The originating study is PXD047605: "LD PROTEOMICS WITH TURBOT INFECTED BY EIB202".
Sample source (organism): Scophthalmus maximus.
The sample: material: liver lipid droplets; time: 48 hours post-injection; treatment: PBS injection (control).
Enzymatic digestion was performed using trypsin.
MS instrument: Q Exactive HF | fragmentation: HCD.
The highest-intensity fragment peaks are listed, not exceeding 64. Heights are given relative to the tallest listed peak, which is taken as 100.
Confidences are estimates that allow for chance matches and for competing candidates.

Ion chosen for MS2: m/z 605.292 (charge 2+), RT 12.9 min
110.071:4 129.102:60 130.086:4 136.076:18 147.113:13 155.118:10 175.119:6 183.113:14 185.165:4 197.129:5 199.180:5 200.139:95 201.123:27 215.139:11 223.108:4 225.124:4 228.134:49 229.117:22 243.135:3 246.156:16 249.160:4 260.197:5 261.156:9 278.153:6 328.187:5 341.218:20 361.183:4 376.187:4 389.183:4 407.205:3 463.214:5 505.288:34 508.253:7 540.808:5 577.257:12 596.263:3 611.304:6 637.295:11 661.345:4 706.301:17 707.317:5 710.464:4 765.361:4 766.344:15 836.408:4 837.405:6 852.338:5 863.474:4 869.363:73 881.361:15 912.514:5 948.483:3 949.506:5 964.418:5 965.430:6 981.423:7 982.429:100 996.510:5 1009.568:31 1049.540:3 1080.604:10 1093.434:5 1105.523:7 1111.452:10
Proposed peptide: NLIYENSDNK - 0.99
Share of listed intensity explained: 44% | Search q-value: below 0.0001
Peak identities: 129.102 y1-H2O, 130.086 y1-NH3, 136.076 immonium Y, 147.113 y1, 200.139 a2, 228.134 b2, 261.156 y2, 341.218 b3, 376.187 y3, 463.214 y4, 577.257 y5, 706.301 y6, 852.338 y7-NH3, 869.363 y7, 965.430 y8-NH3